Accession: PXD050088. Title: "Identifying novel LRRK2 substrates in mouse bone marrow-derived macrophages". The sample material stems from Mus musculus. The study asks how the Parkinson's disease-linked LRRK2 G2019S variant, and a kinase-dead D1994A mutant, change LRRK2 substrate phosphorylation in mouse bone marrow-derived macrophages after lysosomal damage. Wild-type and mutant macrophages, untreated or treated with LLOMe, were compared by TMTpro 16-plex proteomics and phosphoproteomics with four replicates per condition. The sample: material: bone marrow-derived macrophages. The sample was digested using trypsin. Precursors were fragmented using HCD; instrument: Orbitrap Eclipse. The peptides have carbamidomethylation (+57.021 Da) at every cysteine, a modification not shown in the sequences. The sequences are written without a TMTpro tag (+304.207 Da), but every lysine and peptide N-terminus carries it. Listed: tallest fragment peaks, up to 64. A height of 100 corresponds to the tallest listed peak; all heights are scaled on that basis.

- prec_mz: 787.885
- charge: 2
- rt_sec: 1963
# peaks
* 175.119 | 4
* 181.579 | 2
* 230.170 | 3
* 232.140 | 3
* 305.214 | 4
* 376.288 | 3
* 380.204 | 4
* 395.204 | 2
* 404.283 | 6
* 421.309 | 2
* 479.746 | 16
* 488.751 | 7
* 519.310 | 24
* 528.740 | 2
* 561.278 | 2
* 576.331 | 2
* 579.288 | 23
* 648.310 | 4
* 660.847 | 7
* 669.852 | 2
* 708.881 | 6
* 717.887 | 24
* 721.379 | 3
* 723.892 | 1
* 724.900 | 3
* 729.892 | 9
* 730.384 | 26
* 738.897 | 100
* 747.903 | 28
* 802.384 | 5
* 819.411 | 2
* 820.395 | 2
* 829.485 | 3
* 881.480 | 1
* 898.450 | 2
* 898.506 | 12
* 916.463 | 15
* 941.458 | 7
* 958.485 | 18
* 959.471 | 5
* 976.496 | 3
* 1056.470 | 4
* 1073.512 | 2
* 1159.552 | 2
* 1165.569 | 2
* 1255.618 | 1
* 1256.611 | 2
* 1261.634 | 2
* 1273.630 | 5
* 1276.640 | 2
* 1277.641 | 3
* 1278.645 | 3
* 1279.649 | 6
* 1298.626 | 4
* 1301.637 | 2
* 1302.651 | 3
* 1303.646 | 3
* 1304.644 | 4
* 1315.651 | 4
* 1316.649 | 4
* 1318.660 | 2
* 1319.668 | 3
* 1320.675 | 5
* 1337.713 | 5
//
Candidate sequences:
1. VDGPRS(+79.97)PSYGR (almost certain, 99%)
Chemical formula: C58[13C]7H105N18[15N]2O23P
Monoisotopic mass: 1573.7575 Da
Cleavages seen: 8 of 10
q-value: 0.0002
Protein's organism: Mus musculus
Measured neutral mass: 1573.755 Da
Residues the ladder does not order: P4-R5, P7-S8
Peak annotations: y1 (175.119), y2 (232.140), cleaved tag (305.214), a1 (376.288), y3 (395.204), b1 (404.283), y9-H3PO4(2+) (479.746), b2 (519.310), y5-H2O (561.278), b3 (576.331), y5 (579.288), y6-H3PO4 (648.310), p-H3PO4(2+) (738.897), b5 (829.485), b6-H3PO4 (898.506), y9-H3PO4 (958.485), y9 (1056.470), y10-H3PO4 (1073.512)